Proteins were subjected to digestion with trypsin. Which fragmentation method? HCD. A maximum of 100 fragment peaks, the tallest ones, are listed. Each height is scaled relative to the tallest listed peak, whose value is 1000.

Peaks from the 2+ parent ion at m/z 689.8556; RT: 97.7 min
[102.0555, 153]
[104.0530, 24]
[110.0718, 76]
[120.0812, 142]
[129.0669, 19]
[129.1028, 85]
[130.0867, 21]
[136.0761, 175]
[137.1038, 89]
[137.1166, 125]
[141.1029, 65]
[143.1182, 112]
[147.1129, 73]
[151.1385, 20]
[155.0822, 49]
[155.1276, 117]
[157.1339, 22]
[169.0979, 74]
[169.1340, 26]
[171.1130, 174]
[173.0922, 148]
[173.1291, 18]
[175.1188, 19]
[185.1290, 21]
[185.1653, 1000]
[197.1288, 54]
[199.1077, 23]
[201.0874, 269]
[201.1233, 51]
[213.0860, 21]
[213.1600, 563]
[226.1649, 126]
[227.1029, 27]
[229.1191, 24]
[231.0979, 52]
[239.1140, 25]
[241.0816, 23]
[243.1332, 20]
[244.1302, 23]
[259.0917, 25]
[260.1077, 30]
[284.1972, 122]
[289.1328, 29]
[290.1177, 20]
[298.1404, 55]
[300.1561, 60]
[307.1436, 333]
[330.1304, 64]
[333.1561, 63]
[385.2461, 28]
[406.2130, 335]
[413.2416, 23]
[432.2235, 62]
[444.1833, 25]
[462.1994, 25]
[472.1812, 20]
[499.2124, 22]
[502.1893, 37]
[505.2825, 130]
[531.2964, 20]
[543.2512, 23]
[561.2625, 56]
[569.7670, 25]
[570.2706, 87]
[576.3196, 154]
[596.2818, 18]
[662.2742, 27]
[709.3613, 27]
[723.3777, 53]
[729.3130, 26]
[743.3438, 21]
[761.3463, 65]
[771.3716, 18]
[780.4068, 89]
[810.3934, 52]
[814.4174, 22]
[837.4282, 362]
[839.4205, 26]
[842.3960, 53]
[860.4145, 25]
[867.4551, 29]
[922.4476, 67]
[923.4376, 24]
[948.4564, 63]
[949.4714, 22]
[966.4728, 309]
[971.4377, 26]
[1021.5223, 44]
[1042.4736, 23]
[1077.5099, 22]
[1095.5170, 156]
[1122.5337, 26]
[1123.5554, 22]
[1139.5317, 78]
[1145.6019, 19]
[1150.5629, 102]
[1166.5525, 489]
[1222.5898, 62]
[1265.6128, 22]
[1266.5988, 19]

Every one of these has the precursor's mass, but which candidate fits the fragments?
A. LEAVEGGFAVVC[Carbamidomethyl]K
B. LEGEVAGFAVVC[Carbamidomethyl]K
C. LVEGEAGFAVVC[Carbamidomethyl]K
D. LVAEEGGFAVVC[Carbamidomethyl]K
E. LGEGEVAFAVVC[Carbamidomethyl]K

Option: D; peptide: LVAEEGGFAVVC[Carbamidomethyl]K. Matched b and y ions stand at 12 for A, 10 for B, 10 for C, 14 for D and 9 for E.

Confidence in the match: secure, 99%
Peak annotations: 102.0555 [imm. E]; 120.0812 [imm. F]; 129.1028 [y1-H2O]; 130.0867 [y1-NH3]; 143.1182 [int VA-CO]; 147.1129 [y1]; 171.1130 [int VA]; 173.0922 [int AE-CO]; 185.1653 [a2]; 201.0874 [int AE]; 213.1600 [b2]; 231.0979 [int EE-CO]; 241.0816 [int EE-H2O]; 259.0917 [int EE]; 260.1077 [int VC[Carbamidomethyl]]; 284.1972 [b3]; 289.1328 [y2-H2O]; 290.1177 [y2-NH3]; 300.1561 [int VAE]; 307.1436 [y2]; 330.1304 [int AEE]; 333.1561 [int GGFA]; 385.2461 [a4]; 406.2130 [y3]; 413.2416 [b4]; 505.2825 [y4]; 576.3196 [y5]; 780.4068 [y7]; 837.4282 [y8]; 948.4564 [y9-H2O]; 966.4728 [y9]; 1077.5099 [y10-H2O]; 1095.5170 [y10]; 1166.5525 [y11]; 1265.6128 [y12]